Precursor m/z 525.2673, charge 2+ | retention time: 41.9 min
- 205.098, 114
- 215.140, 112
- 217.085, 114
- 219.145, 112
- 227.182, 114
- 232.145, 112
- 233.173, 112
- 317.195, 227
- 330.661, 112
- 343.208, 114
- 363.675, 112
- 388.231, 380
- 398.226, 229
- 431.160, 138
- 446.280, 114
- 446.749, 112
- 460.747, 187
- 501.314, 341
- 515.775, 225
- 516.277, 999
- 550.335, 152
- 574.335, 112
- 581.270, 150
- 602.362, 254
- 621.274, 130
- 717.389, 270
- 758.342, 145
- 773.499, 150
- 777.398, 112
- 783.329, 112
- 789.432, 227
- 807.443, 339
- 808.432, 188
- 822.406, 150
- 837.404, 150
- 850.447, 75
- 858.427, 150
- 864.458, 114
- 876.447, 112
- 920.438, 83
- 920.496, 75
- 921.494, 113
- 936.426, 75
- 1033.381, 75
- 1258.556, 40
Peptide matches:
#1 QGFDTLAAAR (confidence 90%)
Mods: none
Error: -9.6 ppm
Share of listed intensity explained: 23%
Precursor neutral mass: 1048.520 Da
Order not shown by the fragments: Q1-G2, A8-R10
Peak annotations:
- 317.195: y3
- 388.231: y4
- 431.160: b4-NH3
- 501.314: y5
- 602.362: y6
- 717.389: y7
- 864.458: y8

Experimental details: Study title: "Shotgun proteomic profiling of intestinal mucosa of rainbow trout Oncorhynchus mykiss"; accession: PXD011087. The origin of the sample is Oncorhynchus mykiss. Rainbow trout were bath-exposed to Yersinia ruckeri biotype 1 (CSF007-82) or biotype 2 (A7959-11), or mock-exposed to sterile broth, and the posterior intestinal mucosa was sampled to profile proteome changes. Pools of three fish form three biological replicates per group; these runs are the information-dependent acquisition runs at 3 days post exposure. Sample details: material: posterior intestinal mucosa; treatment: Yersinia ruckeri biotype 2 (A7959-11) bath exposure; time: 3 days post exposure; extract: FASP tryptic digest. Cleaved with trypsin. The instrument was TripleTOF 5600.